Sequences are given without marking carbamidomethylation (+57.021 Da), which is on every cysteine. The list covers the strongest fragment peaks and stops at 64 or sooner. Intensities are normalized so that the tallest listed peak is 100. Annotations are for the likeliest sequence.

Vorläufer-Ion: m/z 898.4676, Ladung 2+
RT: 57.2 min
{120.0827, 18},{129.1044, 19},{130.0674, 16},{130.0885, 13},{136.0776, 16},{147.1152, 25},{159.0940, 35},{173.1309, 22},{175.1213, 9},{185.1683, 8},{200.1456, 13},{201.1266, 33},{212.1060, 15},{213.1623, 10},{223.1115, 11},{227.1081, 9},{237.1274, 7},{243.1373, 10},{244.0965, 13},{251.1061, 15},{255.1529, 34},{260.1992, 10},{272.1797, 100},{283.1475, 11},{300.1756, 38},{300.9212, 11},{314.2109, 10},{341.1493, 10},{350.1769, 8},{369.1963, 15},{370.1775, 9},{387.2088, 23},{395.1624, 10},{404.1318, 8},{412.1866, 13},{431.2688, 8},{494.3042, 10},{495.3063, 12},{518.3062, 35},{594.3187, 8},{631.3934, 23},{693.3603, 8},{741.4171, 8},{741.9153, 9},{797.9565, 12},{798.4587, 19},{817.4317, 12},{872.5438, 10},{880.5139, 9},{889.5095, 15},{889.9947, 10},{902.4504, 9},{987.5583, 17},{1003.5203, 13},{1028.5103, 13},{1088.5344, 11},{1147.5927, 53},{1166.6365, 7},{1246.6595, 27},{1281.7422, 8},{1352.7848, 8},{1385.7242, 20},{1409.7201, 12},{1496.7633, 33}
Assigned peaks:
y1 +K: 147.1152
y4 +NAV: 431.2688
y5 +S: 518.3062
y6 +I: 631.3934
y9 +DQI: 987.5583
y10 +C: 1147.5927
y11 +V: 1246.6595
y12 +Y: 1409.7201
y13 +S: 1496.7633
b2 +WL: 300.1756
b3 +S: 387.2088
y1-H2O: 129.1044
y1-NH3: 130.0885
b3-H2O: 369.1963
a2: 272.1797
int. IIS: 314.2109
int. SYV: 350.1769
int. CDQ: 404.1318
imm(Y): 136.0776
imm(W): 159.0940
Proposed peptide: WLSYVCDQIISNAVK, secure
Modified residues: only the fixed ones; Elemental formula: C81H126N20O24S; Monoisotopic mass: 1794.8975 Da; Error: +12.9 ppm; Share of listed intensity explained: 49%; Bonds covered: 9 of 14; Organism: Brochothrix thermosphacta; Order not fixed by the main ion series: W1-L2, D7-I9, N12-V14

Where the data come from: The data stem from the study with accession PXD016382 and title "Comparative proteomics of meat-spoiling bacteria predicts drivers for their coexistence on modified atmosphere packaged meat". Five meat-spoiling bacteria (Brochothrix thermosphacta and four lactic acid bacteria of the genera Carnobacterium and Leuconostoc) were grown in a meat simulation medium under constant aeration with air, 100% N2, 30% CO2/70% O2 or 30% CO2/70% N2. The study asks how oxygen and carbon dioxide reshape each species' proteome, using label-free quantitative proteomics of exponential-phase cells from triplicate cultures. Sample details: material: bacterial cells; medium: meat simulation medium; time: exponential growth phase. For digestion, trypsin was used. Tandem mass spectra were obtained on Q Exactive HF-X by means of HCD fragmentation.